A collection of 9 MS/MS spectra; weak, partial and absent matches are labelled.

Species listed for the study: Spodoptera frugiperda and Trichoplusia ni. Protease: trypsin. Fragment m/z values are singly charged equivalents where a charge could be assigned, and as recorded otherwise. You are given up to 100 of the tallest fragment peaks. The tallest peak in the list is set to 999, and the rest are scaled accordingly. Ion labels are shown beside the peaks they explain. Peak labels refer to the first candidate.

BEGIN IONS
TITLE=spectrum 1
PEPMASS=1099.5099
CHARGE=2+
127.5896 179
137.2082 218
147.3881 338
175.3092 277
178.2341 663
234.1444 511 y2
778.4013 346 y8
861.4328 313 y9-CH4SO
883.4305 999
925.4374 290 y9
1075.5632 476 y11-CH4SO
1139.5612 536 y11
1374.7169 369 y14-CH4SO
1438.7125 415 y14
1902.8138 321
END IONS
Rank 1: IGDSSGNEADITLM(ox)GSDTAISK, probability 60%
Measured neutral mass: 2197.005 Da

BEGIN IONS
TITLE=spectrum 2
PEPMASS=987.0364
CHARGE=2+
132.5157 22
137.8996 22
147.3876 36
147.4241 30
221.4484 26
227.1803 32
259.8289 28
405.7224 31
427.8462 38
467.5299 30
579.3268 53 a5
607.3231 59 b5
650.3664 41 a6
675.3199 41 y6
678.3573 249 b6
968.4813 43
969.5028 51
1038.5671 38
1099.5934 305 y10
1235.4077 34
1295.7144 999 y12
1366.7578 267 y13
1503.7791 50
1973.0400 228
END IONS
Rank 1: LLDQHAPVPILTPSGQMR, probability 60%
Measured neutral mass: 1972.058 Da

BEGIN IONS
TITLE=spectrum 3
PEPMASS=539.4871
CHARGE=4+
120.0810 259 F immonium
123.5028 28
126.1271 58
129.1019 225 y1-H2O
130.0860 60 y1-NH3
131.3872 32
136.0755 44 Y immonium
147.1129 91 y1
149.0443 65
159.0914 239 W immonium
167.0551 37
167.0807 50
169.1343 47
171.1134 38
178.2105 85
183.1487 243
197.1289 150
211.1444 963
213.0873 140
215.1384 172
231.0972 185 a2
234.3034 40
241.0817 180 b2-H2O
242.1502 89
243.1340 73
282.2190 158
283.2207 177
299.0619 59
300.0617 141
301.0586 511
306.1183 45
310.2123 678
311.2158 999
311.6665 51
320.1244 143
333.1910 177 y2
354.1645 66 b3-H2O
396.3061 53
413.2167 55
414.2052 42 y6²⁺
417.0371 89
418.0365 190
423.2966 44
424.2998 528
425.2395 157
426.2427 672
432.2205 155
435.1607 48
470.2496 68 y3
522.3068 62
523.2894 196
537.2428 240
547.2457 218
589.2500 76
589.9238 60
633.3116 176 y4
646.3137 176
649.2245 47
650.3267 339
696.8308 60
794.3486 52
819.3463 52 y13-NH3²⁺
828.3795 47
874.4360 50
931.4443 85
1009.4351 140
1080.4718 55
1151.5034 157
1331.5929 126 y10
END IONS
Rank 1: EELEEGHFDNQGHYHWK, probability 90%
Chemical formula: C96H127N27O31; Mass error: +0.1 ppm; Intensity explained: 18%; Measured neutral mass: 2153.919 Da

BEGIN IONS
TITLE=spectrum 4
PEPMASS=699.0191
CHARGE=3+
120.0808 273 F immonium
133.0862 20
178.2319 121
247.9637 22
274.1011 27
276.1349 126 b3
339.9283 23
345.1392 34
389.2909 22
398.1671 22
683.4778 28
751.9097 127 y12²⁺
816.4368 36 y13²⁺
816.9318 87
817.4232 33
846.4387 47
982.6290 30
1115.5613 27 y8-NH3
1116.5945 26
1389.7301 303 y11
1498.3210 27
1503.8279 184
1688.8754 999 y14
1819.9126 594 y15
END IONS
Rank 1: AGFMGEIASVWPIREFER, probability 90%
Chemical formula: C96H143N25O26S; Mass error: -0.1 ppm; Intensity explained: 77%; Measured neutral mass: 2094.035 Da

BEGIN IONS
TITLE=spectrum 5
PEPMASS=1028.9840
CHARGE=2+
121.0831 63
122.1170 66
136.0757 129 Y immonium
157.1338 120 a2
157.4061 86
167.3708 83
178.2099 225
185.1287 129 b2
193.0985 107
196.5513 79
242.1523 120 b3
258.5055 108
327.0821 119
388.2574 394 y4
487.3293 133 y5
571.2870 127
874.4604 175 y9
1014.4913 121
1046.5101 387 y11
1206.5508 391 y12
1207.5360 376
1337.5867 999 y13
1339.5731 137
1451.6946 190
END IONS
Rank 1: ALGYTTLMC(cam)GDGTNDVGALK, probability 90%
Chemical formula: C86H141N23O31S2; Mass error: -3.4 ppm; Intensity explained: 61%; Measured neutral mass: 2055.953 Da

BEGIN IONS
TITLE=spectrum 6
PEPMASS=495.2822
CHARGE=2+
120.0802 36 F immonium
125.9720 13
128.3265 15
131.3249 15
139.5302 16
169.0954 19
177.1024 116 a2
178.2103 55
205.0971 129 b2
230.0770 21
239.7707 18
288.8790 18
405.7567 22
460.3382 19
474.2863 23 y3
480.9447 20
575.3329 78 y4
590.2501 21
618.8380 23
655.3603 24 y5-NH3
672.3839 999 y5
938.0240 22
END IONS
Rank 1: GFIPTWLR, probability 99%
Chemical formula: C49H72N12O10; Mass error: +0.4 ppm; Intensity explained: 82%; Measured neutral mass: 988.550 Da

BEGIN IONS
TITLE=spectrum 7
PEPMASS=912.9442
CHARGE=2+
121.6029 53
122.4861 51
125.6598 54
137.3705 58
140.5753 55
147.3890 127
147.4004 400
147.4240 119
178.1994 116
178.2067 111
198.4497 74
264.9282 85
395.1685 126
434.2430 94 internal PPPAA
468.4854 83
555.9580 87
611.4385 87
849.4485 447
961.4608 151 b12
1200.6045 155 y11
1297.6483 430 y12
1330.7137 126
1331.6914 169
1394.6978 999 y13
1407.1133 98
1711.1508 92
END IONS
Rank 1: GGSTGAPPPAAPAM(ox)IEQEK, probability 60%
Measured neutral mass: 1823.874 Da

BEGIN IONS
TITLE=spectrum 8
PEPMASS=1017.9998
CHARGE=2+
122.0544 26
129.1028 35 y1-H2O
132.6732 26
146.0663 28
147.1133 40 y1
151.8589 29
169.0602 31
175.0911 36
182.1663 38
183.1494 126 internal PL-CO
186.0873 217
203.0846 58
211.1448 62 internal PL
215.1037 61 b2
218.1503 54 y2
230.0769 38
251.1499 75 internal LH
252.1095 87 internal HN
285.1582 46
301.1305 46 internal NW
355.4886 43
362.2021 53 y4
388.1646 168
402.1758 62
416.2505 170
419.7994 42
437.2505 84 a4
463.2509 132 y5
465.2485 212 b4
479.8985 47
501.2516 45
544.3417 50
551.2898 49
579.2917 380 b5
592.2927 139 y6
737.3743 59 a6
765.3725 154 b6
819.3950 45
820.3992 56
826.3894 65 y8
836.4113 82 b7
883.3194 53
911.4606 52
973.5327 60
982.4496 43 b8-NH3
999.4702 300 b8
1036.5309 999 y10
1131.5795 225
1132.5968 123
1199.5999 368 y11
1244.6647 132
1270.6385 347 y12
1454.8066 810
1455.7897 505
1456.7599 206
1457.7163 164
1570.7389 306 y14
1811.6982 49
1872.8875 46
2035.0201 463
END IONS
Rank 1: DVLHNWAYPLSFETGSAK, probability 99%
Chemical formula: C94H135N23O28; Mass error: +0.2 ppm; Intensity explained: 50%; Measured neutral mass: 2033.985 Da

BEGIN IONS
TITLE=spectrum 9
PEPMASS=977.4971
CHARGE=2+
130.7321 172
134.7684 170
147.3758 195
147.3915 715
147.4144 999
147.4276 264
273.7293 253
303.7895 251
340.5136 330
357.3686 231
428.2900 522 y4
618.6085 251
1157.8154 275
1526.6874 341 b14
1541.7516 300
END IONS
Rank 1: ELEGARPDAQDDTKPALK, probability 60%
Measured neutral mass: 1952.980 Da